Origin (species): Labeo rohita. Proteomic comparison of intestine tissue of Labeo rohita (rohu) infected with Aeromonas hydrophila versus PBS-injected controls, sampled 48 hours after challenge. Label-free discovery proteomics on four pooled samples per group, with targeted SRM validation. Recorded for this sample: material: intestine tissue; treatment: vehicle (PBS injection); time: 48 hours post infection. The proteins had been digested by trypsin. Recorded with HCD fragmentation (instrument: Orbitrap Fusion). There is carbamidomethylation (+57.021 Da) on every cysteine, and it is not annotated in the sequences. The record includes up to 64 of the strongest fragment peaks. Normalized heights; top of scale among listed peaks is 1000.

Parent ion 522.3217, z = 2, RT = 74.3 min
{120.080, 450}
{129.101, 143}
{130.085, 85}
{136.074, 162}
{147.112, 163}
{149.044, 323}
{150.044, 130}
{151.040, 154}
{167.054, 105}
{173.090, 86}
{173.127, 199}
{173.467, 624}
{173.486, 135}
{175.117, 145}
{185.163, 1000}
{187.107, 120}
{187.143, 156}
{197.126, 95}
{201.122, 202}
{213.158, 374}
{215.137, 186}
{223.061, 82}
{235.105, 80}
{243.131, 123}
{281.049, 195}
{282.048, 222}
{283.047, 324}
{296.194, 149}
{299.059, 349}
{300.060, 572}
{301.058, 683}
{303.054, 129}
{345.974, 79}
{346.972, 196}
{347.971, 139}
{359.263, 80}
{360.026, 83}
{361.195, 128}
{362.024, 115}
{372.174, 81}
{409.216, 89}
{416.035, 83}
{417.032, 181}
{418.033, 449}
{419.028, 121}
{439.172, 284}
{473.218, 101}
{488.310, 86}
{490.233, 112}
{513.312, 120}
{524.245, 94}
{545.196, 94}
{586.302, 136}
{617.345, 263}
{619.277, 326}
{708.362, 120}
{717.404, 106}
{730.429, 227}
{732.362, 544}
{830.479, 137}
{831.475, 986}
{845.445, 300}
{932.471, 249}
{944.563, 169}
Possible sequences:
1. VLTLEELVK [confident, 99%]
Modifications: none
Monoisotopic mass: 1042.6274 Da
Error: +1.4 ppm
Matched intensity: 28%
Neutral mass: 1042.629 Da
Residues the ladder does not order: L7-V8
Fragment assignments: {"129.101": "y1-H2O", "130.085": "y1-NH3", "147.112": "y1", "185.163": "a2", "213.158": "b2", "296.194": "b3-H2O", "359.263": "y3", "372.174": "internal-LEE", "473.218": "internal-TLEE", "513.312": "p-H2O++", "617.345": "y5", "730.429": "y6", "831.475": "y7", "944.563": "y8"}